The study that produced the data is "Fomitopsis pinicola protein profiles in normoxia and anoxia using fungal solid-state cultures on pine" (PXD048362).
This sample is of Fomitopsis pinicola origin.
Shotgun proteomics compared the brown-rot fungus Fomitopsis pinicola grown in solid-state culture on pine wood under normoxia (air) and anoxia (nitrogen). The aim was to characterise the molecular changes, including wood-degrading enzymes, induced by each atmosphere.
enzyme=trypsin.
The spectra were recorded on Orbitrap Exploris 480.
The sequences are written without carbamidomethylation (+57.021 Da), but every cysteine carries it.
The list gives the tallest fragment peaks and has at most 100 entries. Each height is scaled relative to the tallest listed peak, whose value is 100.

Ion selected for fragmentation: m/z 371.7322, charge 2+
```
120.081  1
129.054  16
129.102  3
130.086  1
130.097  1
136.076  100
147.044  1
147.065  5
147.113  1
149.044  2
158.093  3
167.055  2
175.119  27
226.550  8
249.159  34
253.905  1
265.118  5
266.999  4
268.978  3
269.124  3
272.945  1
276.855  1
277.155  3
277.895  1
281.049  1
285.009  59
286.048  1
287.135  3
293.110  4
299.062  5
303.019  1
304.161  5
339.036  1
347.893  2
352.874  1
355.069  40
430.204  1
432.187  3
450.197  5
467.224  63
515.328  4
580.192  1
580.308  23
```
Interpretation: VQAGLVR (confidence 85%); alternatively something unlisted (confidence 15%)
Mods: none
Chemical formula: C32H59N11O9
Precursor mass error: +0.2 ppm
Intensity explained: 8%
Bonds covered: 2 of 6
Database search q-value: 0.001
Protein: K Homology domain-containing protein (DAEQUDRAFT_707779, A0A165RPD2)
Position in protein: 920-926
Measured neutral mass: 741.450 Da
Order taken from the database: V1-Q2, A3-V6
Peaks accounted for:
158.093 → y1-NH3
175.119 → y1
515.328 → y5